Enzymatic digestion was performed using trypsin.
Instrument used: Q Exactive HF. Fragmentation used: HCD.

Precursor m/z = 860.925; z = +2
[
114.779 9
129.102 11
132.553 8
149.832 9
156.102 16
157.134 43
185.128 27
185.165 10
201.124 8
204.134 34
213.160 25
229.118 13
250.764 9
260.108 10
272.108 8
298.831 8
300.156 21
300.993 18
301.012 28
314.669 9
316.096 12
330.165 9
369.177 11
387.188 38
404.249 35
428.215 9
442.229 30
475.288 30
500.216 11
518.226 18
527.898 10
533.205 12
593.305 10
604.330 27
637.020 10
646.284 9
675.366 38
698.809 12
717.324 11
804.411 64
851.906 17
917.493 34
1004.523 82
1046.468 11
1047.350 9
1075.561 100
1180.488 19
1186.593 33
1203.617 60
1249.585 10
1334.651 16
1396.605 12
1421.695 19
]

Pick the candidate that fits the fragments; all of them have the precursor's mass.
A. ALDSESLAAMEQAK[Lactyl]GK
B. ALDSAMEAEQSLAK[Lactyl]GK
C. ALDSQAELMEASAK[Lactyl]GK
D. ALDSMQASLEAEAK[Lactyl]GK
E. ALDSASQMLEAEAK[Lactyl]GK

D; ALDSMQASLEAEAK[Lactyl]GK.

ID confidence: good
Peaks accounted for:
- y(2), 204.134
- y(3), 404.249
- y(4), 475.288
- y(5), 604.330
- y(6), 675.366
- y(7), 804.411
- y(8), 917.493
- y(9), 1004.523
- y(10), 1075.561
- y(11), 1203.617
- y(12), 1334.651
- y(13), 1421.695
- b(2), 185.128
- b(3), 300.156
- b(4), 387.188
- b(5), 518.226
- b(6), 646.284
- b(7), 717.324
- y(1)-H2O, 129.102
- y(11)-NH3, 1186.593
- y(11)-H2O++, 593.305
- b(4)-H2O, 369.177
- b(5)-H2O, 500.216
- a(2), 157.134
- int(SL), 201.124
- int(LD), 229.118
- int(MQ), 260.108
- int(SLE), 330.165